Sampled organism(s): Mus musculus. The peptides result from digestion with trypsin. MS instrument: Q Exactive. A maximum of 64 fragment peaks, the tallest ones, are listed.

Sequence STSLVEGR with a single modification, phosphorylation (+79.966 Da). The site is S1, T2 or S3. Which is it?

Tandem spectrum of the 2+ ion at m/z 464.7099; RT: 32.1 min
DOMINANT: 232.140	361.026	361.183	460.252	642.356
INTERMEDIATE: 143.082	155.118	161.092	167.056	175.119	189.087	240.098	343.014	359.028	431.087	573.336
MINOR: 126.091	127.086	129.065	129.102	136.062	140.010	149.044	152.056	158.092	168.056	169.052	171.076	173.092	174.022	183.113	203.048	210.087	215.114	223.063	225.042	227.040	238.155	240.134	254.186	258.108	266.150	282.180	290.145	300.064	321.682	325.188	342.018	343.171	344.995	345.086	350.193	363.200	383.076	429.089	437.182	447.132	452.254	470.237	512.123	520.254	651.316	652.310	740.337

For b2 at 189.087 and y6 at 740.337, S3 gives a match and placement on T2 gives none. Fits S3, not S1: b2 at 189.087 and y6 at 740.337. S3 carries the modification: STS(ph)LVEGR.

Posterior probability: 99%
Fragment matches: 175.12 [y1], 232.14 [y2], 361.18 [y3], 460.25 [y4], 573.34 [y5], 740.34 [y6], 189.09 [b2], 158.09 [y1-NH3], 215.11 [y2-NH3], 343.17 [y3-H2O], 642.36 [y6-H3PO4], 321.68 [y6-H3PO4++], 171.08 [b2-H2O], 258.11 [b3-H3PO4], 161.09 [a2]